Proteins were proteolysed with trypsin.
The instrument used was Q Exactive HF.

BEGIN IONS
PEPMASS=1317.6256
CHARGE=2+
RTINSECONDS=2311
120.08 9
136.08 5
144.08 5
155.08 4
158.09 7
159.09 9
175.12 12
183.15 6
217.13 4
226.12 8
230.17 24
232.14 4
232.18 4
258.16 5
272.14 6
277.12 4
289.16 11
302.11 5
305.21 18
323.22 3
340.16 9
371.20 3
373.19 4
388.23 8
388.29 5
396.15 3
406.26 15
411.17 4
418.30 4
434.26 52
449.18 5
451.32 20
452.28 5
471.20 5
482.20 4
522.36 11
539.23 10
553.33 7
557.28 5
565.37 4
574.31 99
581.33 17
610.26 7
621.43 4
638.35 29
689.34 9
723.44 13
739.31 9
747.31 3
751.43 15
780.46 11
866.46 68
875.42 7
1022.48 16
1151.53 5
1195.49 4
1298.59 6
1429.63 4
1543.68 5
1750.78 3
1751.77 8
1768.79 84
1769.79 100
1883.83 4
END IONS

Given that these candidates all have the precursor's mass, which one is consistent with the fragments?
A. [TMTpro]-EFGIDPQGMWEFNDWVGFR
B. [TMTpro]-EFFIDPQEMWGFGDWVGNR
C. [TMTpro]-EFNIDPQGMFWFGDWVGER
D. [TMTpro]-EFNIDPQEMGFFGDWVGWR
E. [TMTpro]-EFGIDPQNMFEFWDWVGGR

E - [TMTpro]-EFGIDPQNMFEFWDWVGGR.

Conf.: confident
Assignments:
120.08 → imm. F
158.09 → y1-NH3
159.09 → imm. W
175.12 → y1
226.12 → internal-PQ
232.14 → y2
272.14 → y3-NH3
277.12 → internal-FE
289.16 → y3
302.11 → internal-WD
305.21 → cleaved tag
340.16 → internal-PQN
371.20 → y4-NH3
388.23 → y4
406.26 → a1
434.26 → b1
449.18 → internal-FWD
471.20 → internal-PQNM
553.33 → a2
557.28 → y5-NH3
574.31 → y5
581.33 → b2
610.26 → internal-FEFW
638.35 → b3
689.34 → y6
723.44 → a4
747.31 → internal-PQNMFE
751.43 → b4
866.46 → b5
875.42 → y7
1022.48 → y8
1151.53 → y9
1298.59 → y10
1429.63 → y11
1543.68 → y12
1750.78 → y14-H2O
1751.77 → y14-NH3
1768.79 → y14
1769.79 → y14 isotope
1883.83 → y15